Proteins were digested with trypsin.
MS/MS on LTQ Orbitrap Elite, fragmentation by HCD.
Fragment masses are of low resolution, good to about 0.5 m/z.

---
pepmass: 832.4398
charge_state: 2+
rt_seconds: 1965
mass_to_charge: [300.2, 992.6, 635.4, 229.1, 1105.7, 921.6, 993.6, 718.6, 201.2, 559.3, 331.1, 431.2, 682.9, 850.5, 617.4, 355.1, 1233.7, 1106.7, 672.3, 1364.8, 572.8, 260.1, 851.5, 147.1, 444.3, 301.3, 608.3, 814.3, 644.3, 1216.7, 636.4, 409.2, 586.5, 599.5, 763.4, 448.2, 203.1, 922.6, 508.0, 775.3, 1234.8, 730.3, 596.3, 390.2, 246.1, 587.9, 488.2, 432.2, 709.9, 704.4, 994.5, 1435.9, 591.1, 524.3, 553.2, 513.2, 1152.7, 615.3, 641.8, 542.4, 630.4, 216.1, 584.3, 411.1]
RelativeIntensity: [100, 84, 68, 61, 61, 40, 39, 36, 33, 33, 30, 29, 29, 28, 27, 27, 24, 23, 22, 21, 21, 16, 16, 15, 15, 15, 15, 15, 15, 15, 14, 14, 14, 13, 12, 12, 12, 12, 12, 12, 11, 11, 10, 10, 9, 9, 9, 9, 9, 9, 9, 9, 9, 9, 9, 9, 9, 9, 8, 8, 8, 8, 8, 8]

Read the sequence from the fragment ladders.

Precursor m/z 832.4398 at 2+ works out to 1662.865 Da neutral mass.

y series read C-terminus first; origin at water plus a proton (19.018):
y1 147.1: +128.1 = K/Q
y2 246.1: +99.0 = V
y3 409.2: +163.1 = Y
y5 635.4: +226.2 = a mass that would fit E + P, or L/I + L/I
y6 763.4: +128.0 = K/Q
y7 850.5: +87.1 = S
y8 921.6: +71.1 = A
y9 992.6: +71.0 = A
y10 1105.7: +113.1 = L/I
y11 1233.7: +128.0 = K/Q
y12 1364.8: +131.1 = M
y13 1435.9: +71.1 = A
What remains between the final y ion and the whole peptide (MH+)? 228.0 = a mass that would fit D + L/I, or E + V, or M + P, or N + N

From a start of one proton (1.007), the b ions read from the N-terminal end:
b2 229.1: +228.1 = a mass that would fit D + L/I, or E + V, or M + P, or N + N
b3 300.2: +71.1 = A
b4 431.2: +131.0 = M
b5 559.3: +128.1 = K/Q
b6 672.3: +113.0 = L/I
b8 814.3: +142.0 = tentatively A + A

Reading, N- to C-terminus: [gap 228.1]AM(K/Q)LAAS(K/Q)[gap 226.2]YV(K/Q) (unresolved stretches are given as masses). I and L are not distinguished.

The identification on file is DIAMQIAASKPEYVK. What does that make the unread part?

DI accounts for the 228.1 gap (calc. 228.111).
PE accounts for the 226.2 gap (calc. 226.095).
Calculated mass 1662.865 Da; observed 1662.865 Da.

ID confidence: almost certain
Fragment annotation: {"147.1": "y1", "201.2": "a2", "229.1": "b2", "246.1": "y2", "300.2": "b3", "409.2": "y3", "431.2": "b4", "432.2": "b4 isotope", "559.3": "b5", "617.4": "y5-H2O or y11++", "635.4": "y5", "636.4": "y5 isotope", "644.3": "a6", "672.3": "b6", "682.9": "y12++", "718.6": "y13++", "763.4": "y6", "814.3": "b8", "850.5": "y7", "851.5": "y7 isotope", "921.6": "y8", "922.6": "y8 isotope", "992.6": "y9", "993.6": "y9 isotope", "1105.7": "y10", "1106.7": "y10 isotope", "1216.7": "y11-NH3", "1233.7": "y11", "1234.8": "y11 isotope", "1364.8": "y12", "1435.9": "y13"}